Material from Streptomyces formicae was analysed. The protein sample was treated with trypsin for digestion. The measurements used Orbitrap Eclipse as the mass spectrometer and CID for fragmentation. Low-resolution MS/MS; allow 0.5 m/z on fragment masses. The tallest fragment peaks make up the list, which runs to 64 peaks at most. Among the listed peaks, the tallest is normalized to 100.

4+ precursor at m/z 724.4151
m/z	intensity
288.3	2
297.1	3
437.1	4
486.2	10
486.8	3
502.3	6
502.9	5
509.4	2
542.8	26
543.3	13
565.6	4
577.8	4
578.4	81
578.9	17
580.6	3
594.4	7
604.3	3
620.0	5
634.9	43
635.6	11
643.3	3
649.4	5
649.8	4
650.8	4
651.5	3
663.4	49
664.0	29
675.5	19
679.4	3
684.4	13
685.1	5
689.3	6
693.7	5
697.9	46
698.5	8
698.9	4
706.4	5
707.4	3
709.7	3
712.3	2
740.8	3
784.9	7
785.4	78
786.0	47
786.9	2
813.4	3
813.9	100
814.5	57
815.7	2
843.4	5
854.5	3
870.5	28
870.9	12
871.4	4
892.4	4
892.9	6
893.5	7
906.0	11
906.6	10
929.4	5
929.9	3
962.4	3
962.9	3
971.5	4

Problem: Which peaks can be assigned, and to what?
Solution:
813.9 y13(2+)
578.4 b8(2+)
785.4 y12(2+)
663.4 b10(2+)
634.9 b9(2+)
870.5 y14(2+)
675.5 b3
684.4 y3-17
906.0 y15(2+)
843.4 b5
971.5 b6

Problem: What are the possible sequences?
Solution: [+304.2071]-IAWPAQLALGPDGLGNSLDHIK[+304.2071]
Probability correct: 99%

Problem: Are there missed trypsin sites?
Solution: Count: 0.